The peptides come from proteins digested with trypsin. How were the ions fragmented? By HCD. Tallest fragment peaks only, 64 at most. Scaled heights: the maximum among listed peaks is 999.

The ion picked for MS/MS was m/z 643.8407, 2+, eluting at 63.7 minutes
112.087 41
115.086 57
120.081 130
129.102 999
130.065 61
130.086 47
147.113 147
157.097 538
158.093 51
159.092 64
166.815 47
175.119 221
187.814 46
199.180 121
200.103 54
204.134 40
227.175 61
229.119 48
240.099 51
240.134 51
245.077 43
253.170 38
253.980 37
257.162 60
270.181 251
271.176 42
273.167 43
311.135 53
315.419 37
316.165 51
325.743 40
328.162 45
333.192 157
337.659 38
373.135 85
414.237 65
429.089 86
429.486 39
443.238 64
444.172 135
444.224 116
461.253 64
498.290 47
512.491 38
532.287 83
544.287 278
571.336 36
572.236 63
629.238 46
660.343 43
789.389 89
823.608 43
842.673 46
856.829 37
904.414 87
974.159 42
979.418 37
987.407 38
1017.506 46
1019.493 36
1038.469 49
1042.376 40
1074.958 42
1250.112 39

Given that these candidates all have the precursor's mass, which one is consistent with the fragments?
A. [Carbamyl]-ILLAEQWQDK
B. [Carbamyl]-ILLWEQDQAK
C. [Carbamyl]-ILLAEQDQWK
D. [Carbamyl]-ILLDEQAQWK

Candidate D: [Carbamyl]-ILLDEQAQWK.

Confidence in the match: very strong
Matched peaks:
147.11 y1
333.19 y2
461.25 y3
532.29 y4
660.34 y5
789.39 y6
904.41 y7
1017.51 y8
157.10 b1
270.18 b2
498.29 b4
130.09 y1-NH3
316.17 y2-NH3
443.24 y3-H2O
444.22 y3-NH3
129.10 a1
199.18 LL-CO internal
200.10 QA internal
227.18 LL internal
229.12 LD internal
245.08 DE internal
328.16 QAQ internal
373.14 DEQ internal
444.17 DEQA internal
159.09 Imm-W